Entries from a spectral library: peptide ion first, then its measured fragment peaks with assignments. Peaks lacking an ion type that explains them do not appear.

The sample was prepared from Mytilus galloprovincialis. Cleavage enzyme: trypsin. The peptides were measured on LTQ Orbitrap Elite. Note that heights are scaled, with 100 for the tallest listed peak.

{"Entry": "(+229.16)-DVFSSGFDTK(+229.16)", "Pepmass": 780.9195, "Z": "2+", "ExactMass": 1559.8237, "mz_array": [120.081, 230.171, 345.198, 376.277, 416.274, 444.267, 477.326, 678.369, 737.405, 765.395, 796.439, 822.424, 970.501, 1084.513], "intensity_array": [21.2, 94.5, 100.0, 37.6, 29.3, 28.0, 50.3, 32.6, 18.1, 22.5, 25.0, 23.9, 24.5, 49.8], "ion": ["imm(F)", "cleaved tag", "b1", "y1", "a2", "b2", "y2", "b4", "a5", "b5", "y5", "b6", "y7", "b8"]}
P(correct): 0.99

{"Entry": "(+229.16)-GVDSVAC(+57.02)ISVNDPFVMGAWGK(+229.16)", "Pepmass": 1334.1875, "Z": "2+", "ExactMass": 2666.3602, "mz_array": [217.134, 230.170, 245.128, 376.274, 433.297, 501.286, 560.323, 588.319, 619.377, 659.391, 687.386, 690.412, 747.434, 758.426, 878.478, 890.454, 918.452, 977.536, 1031.537, 1100.557, 1118.567, 1217.629, 1221.664, 1331.677, 1446.709, 1636.851], "intensity_array": [11.2, 45.5, 9.7, 13.5, 22.2, 81.3, 10.3, 60.8, 44.3, 30.7, 61.8, 16.3, 30.9, 69.2, 46.4, 24.7, 72.0, 23.0, 35.5, 17.6, 52.4, 10.4, 100.0, 16.8, 33.4, 10.8], "ion": ["internal-PF-CO", "cleaved tag", "internal-PF", "y1", "y2", "b3", "a4", "b4", "y3", "a5", "b5", "y4", "y5", "b6", "y6", "a7", "b7", "y7", "b8", "b9-H2O", "b9", "b10", "y9", "b11", "b12", "y13"]}
P(correct): 0.99